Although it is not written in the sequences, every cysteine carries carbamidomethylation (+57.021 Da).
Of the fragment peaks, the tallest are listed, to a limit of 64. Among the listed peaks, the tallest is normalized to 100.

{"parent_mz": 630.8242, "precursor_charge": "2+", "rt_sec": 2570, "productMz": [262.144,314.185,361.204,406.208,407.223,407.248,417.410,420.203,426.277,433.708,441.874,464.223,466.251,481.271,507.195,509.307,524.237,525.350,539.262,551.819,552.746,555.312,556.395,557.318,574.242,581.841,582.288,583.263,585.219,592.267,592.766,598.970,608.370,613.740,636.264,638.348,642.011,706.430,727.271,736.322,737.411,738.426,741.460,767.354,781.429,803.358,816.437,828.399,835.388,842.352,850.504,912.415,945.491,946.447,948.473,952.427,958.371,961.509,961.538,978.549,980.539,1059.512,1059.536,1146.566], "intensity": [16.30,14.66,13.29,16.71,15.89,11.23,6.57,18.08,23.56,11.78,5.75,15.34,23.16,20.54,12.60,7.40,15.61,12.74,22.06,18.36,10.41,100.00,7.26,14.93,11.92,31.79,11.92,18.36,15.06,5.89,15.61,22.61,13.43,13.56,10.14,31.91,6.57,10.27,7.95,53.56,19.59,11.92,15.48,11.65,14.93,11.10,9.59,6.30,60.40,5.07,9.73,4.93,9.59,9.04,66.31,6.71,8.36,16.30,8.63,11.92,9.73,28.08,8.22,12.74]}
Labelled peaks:
555.312	y5
948.473	y8
835.388	y7
736.322	y6
638.348	y6-H3PO4
581.841	prec-H3PO4^2
1059.512	y9-NH3
426.277	b4
737.411	y7-H3PO4
262.144	y2
608.370	b6-H3PO4
361.204	y3
978.549	y9-H3PO4
850.504	y8-H3PO4
Best candidate: AIQIVT(ph)PPVDK - firm, 99%
Elemental formula: C54H94N13O19P
Monoisotopic mass: 1259.6527 Da
Explained intensity: 44%
Backbone bonds with an ion: 6 of 10
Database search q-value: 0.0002
From protein: Caspase-10 (CASP10, Q92851)
Measured neutral mass: 1259.634 Da
Stretches of unproven order: A1-Q3, D10-K11

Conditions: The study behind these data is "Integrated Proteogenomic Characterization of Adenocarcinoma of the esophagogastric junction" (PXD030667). Material from Homo sapiens was analysed. Cleavage enzyme: trypsin. Instrument | autoflex.